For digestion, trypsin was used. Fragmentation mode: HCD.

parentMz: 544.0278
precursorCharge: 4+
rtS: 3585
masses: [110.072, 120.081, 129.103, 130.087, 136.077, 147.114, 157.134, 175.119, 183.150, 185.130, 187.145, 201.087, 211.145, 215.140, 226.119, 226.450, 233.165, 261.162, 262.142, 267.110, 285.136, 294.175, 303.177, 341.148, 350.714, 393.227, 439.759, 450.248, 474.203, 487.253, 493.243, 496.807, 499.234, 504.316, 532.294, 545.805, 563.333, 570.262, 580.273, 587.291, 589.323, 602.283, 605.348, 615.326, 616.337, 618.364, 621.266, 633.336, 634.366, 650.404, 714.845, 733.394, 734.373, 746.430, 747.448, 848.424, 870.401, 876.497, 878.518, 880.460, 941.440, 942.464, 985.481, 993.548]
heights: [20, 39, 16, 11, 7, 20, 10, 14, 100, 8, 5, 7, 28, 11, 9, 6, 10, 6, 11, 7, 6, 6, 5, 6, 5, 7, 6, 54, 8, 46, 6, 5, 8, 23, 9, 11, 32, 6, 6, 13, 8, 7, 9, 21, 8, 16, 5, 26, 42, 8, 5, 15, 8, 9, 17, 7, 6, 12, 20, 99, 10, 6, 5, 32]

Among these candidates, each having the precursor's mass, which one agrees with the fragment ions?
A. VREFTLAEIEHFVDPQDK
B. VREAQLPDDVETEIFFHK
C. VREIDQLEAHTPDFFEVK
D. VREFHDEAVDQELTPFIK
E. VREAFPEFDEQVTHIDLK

The answer is A.

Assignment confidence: 99%
What each peak is: 147.11 y1, 262.14 y2, 487.25 y4, 602.28 y5, 848.42 y7, 985.48 y8, 493.24 y8^2, 532.29 b4, 633.34 b5, 746.43 b6, 129.10 y1-H2O, 130.09 y1-NH3, 615.33 b5-H2O, 605.35 a5, 341.15 internal DPQ, 499.23 internal HFVD, 110.07 Imm-H, 120.08 Imm-F